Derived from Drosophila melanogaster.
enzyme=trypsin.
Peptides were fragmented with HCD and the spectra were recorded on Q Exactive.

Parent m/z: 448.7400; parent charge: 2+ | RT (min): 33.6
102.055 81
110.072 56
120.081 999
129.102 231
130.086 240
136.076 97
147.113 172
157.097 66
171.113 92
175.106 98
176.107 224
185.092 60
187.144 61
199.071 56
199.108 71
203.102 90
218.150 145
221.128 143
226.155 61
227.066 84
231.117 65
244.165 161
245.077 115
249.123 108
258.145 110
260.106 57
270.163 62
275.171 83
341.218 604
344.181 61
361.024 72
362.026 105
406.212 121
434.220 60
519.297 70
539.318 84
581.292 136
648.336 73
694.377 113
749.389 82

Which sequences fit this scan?
1) EDLPTPPK 95%

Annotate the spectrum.
147.113 → y1
244.165 → y2
341.218 → y3
539.318 → y5
270.163 → y5(2+)
245.077 → b2
129.102 → y1-18
130.086 → y1-17
226.155 → y2-18
227.066 → b2-18
102.055 → a1